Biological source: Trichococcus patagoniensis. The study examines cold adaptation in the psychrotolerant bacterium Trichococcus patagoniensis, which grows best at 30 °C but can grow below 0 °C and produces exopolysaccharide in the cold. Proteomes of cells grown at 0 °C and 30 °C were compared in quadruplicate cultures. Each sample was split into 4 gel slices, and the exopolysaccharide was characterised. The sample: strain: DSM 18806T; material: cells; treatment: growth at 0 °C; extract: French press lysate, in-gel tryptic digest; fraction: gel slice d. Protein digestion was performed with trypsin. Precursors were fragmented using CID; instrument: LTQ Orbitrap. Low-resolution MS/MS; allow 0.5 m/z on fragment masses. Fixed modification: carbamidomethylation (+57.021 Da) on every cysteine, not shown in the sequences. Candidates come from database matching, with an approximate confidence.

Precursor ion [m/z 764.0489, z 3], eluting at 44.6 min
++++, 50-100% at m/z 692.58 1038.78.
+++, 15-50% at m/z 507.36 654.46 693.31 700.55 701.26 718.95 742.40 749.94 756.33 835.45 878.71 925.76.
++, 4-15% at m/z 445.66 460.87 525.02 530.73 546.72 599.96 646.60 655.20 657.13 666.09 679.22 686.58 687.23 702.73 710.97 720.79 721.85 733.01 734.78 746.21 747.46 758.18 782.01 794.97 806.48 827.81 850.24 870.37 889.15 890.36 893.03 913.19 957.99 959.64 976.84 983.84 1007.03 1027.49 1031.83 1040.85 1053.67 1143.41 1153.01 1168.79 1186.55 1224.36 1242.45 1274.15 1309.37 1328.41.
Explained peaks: 693.31 is y6 | 654.46 is y12²⁺ | 710.97 is y13²⁺ | 835.45 is y15²⁺ | 878.71 is y16²⁺ | 1038.78 is y18²⁺ | 870.37 is b7 | 701.26 is b12²⁺ | 749.94 is b13²⁺ | 692.58 is b12-H2O²⁺ or y18³⁺ | 758.18 is parent-H2O³⁺
Suggested sequence: TLCCSTFLGDFVPVSIKM[+15.9949]AK [very likely, 90%]
PTMs: oxidation on M18
Formula: C101H164N24O30S3
Calculated monoisotopic mass: 2289.1207 Da
Cleavages seen: 8 of 19
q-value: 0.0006
From protein: Cell fate regulator YaaT (PSP1 superfamily) (C8U37_11617, A0A2T5IFQ9)
Taxon: Trichococcus patagoniensis
Measured neutral mass: 2289.125 Da
Residues whose order the peaks leave open: T1-L2, T6-F7, G9-V12, S15-K20